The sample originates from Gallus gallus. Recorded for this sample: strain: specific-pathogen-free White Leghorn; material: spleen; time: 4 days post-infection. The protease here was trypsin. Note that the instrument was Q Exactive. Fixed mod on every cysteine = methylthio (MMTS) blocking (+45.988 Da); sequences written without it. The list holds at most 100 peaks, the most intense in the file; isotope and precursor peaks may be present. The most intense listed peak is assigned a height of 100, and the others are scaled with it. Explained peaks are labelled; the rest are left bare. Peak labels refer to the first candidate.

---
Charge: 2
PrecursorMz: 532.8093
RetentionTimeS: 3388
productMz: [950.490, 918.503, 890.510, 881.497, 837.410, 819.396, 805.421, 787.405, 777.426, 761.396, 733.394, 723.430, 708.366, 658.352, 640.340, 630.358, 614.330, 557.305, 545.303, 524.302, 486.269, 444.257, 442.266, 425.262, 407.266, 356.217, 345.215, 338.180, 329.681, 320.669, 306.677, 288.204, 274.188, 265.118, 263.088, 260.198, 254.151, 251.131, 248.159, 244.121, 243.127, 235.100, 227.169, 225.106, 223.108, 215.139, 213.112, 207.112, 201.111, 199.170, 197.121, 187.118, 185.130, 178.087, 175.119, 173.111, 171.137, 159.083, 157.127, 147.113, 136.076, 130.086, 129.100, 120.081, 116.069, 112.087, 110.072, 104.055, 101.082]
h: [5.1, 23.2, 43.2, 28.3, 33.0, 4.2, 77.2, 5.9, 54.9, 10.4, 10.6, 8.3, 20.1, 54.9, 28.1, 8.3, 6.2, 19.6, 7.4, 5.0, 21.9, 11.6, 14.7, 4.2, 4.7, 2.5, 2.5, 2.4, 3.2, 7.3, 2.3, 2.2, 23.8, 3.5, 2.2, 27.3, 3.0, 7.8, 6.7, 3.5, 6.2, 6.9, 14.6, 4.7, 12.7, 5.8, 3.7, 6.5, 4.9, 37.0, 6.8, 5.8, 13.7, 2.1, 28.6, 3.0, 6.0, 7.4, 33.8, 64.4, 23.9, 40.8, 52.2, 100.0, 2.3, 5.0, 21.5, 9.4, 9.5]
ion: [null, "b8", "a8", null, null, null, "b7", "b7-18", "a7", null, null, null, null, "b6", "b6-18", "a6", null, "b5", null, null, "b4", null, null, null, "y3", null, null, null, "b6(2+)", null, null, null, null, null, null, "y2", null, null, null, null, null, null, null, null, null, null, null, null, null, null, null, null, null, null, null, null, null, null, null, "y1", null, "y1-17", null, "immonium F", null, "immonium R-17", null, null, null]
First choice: RETVATFLK (98%)
Mods: none
Intensity explained: 51%
Cleavages seen: 5 of 8
Observed mass: 1063.604 Da